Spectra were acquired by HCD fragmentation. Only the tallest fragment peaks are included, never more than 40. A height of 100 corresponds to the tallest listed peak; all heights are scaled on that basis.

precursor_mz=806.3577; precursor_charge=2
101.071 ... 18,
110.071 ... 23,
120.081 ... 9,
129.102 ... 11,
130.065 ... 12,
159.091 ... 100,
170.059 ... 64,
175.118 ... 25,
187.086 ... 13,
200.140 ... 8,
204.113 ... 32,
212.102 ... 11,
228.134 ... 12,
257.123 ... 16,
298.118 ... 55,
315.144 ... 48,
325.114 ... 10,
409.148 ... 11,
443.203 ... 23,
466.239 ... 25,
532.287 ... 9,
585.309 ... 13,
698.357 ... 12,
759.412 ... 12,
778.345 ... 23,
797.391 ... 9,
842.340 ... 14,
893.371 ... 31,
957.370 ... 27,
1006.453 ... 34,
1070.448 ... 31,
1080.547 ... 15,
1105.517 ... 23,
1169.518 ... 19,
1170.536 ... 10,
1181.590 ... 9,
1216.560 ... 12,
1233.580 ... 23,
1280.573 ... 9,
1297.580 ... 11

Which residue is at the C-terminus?
Arginine, symbol R.

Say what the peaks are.
159.091: imm W | 298.118: b2-NH3 | 315.144: b2 | 1006.453: y8-CH4SO | 1070.448: y8 | 893.371: y7-CH4SO | 957.370: y7 | 466.239: y3 | 175.118: y1 | 778.345: y6-CH4SO | 443.203: b3 | 1105.517: y9-CH4SO | 1233.580: y10-CH4SO | 1169.518: y9 | 101.071: imm Q | 257.123: int(QQ) | 842.340: y6 | 228.134: int(QV) | 1297.580: y10 | 200.140: int(QV-CO)

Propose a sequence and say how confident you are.
WQQVIDM[+15.9949]NDYQR
Est. probability: 0.90
Other candidates: -

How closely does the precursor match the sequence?
The calculated m/z comes out at 806.3646, for an error of -8.6 ppm.